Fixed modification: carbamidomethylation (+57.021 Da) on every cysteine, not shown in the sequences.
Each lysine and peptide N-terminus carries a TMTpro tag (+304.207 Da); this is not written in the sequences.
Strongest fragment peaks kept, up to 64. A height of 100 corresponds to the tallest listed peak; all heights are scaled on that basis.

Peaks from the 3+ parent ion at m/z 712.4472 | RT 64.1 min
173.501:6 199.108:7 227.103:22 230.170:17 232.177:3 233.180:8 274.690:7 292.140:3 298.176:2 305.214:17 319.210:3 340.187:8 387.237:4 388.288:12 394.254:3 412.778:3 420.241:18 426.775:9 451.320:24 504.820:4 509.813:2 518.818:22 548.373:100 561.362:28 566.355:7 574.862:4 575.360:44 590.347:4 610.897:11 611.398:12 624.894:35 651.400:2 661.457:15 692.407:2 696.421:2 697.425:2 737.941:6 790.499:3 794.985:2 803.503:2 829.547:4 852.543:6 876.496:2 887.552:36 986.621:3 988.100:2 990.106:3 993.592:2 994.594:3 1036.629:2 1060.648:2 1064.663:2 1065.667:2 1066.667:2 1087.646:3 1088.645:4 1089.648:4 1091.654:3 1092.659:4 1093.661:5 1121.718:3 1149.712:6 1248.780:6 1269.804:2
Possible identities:
1. DKPSLVPELPK, probability 0.99
Modified residues: only the fixed ones; Molecular formula: C80[13C]21H170N16[15N]6O26; Theoretical neutral mass: 2134.3183 Da; Error: +0.7 ppm; Intensity explained: 69%; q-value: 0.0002; Source protein: Chondroitin sulfate proteoglycan 5 (Cspg5, Q9ERQ6); Taxon: Rattus norvegicus; Neutral mass: 2134.320 Da
Fragment ions: 199.108 PE-CO internal | 227.103 PE internal | 274.690 y2++ | 298.176 PSL internal | 305.214 cleaved tag | 340.187 PEL internal | 387.237 y4-NH3++ | 420.241 b1 | 426.775 b2++ | 451.320 y1 | 509.813 b4-H2O++ | 518.818 b4++ | 548.373 y2 | 566.355 b5-H2O++ | 575.360 b5++ | 624.894 b6++ | 661.457 y3 | 737.941 b8++ | 790.499 y4 | 852.543 b2 | 887.552 y5 | 986.621 y6 | 1036.629 b4 | 1121.718 a5 | 1149.712 b5 | 1248.780 b6

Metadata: Sample from Rattus norvegicus. Brain proteomes of two parental rat strains and 29 HXB/BXH recombinant inbred strains were profiled by TMT-based proteomics to map genetic regulation of protein expression. Runs are fractions of pooled TMT-labelled samples, so individual strains are mixed within each run. The sample: material: whole brain. For digestion, trypsin was used. Mass spectrometer Orbitrap Fusion, fragmentation HCD.